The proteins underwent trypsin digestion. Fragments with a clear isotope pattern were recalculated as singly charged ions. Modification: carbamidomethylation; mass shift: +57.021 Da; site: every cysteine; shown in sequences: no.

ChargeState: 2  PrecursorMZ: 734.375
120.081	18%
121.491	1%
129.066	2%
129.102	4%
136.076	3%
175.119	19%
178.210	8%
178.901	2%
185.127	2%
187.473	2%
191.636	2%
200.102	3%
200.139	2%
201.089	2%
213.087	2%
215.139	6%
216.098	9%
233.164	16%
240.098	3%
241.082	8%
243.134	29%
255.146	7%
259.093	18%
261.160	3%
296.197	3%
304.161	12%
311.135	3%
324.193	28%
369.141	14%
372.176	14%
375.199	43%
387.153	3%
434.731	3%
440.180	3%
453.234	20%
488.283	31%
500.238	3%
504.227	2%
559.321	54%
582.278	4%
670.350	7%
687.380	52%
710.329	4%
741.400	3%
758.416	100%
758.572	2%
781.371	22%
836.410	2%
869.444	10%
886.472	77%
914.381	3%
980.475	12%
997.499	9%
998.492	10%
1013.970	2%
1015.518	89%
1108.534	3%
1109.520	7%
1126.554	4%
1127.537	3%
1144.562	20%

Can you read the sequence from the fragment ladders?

Precursor m/z 734.375, charge 2+, neutral mass 1466.735 Da.

The y series goes from the C-terminus, and its starting value is water plus a proton (19.018):
y1 175.119: +156.101 = R
y2 304.161: +129.042 = E
y3 375.199: +71.038 = A
y4 488.283: +113.084 = L/I
y5 559.321: +71.038 = A
y6 687.380: +128.059 = Q
y7 758.416: +71.036 = A
y8 886.472: +128.056 = Q
y9 1015.518: +129.046 = E
y10 1144.562: +129.044 = E
From the last y ion up to MH+: 323.18 = a gap, left open

b ladder from the N-terminus, baseline proton = 1.007:
b 324.193: +323.186 = a gap, left open
b 453.234: +129.041 = E
b 582.278: +129.044 = E
b 710.329: +128.051 = Q
b 781.371: +71.042 = A
b 980.475: +199.104 = a mass that would fit A + Q

Putting the steps together: (323.186 Da)EEQAQALAER. This is not a full sequence. Each L may be isoleucine.

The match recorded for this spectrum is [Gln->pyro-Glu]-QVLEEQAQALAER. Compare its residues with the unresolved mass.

323.186 Da is [Gln->pyro-Glu]-QVL, whose residues add up to 323.185.
The whole peptide comes to 1466.737 Da, against 1466.735 measured.

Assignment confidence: 99%
Labelled peaks: 175.119: y_1, 304.161: y_2, 375.199: y_3, 488.283: y_4, 559.321: y_5, 687.380: y_6, 758.416: y_7, 886.472: y_8, 1015.518: y_9, 1144.562: y_10, 324.193: b_3, 453.234: b_4, 582.278: b_5, 710.329: b_6, 781.371: b_7, 980.475: b_9, 670.350: y_6-NH3, 869.444: y_8-NH3, 434.731: y_8-H2O²⁺, 997.499: y_9-H2O, 998.492: y_9-NH3, 1126.554: y_10-H2O, 1127.537: y_10-NH3, 296.197: a_3, 185.127: int. AL, 200.102: int. QA, 201.089: int. AE, 215.139: int. LE-CO, 241.082: int. EE-H2O, 243.134: int. LE, 259.093: int. EE, 369.141: int. EEQ-H2O, 372.176: int. LEE, 387.153: int. EEQ, 500.238: int. LEEQ